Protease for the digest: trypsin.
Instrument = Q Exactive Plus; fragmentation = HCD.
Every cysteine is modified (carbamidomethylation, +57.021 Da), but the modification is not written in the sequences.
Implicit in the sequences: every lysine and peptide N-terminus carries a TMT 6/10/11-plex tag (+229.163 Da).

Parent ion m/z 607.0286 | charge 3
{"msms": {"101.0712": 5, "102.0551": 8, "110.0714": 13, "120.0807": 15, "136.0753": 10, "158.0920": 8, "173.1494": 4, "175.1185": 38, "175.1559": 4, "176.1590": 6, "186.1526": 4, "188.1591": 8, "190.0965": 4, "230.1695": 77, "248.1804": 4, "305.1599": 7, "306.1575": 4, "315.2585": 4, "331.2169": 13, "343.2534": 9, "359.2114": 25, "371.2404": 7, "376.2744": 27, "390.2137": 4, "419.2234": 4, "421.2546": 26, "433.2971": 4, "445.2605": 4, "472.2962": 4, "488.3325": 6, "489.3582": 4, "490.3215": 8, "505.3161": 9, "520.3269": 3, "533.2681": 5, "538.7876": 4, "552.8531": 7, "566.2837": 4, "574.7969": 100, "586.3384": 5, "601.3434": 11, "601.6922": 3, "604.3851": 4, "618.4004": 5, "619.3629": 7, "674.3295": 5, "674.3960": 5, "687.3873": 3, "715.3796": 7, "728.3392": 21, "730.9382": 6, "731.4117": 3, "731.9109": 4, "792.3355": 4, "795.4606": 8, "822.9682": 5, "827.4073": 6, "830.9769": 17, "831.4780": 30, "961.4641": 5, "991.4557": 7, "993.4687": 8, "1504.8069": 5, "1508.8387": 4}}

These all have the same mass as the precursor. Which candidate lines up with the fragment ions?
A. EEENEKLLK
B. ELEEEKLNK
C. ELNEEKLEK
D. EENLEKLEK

Answer: C

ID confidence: 0.99
Labelled peaks:
immonium E: 102.06
whole tag: 230.17
a1: 331.22
b1: 359.21
y1: 376.27
b2: 472.30
y4++: 488.33
y2: 505.32
y5++: 552.85
b3: 586.34
b6++: 601.34
y3: 618.40
y7++: 674.40
a4: 687.39
b4: 715.38
y8++: 730.94